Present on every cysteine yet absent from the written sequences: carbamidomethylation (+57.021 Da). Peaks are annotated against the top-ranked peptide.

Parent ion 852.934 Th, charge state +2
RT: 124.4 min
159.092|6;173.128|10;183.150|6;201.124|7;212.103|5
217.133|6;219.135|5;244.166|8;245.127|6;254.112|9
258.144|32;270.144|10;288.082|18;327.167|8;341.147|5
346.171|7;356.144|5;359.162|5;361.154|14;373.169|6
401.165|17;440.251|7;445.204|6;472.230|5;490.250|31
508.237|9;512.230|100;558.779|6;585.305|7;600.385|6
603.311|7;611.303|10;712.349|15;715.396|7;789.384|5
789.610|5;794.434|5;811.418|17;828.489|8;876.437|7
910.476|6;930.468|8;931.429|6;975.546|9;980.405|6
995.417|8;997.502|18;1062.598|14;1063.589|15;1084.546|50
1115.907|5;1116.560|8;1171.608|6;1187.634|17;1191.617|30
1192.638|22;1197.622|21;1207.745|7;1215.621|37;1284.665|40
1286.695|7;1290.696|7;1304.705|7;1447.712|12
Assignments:
y2 244.166
y5 600.385
y6 715.396
y7 828.489
y8 975.546
y9 1062.598
y10 1191.617
y11 1304.705
b3 288.082
b4 401.165
y11-H2O 1286.695
a4 373.169
Possible peptides:
1. DGDLIESFLDISRPK 90%
Mods: none | Elemental formula: C75H121N19O26 | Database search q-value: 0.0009 | Protein: DNA damage-binding protein 1 (Ddb1, A0A9J7FL88) | Organism: Cricetulus griseus

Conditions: The biological source of the sample is Cricetulus griseus. The digest was prepared with trypsin. Fragmentation was carried out by HCD, with Orbitrap Eclipse as the instrument.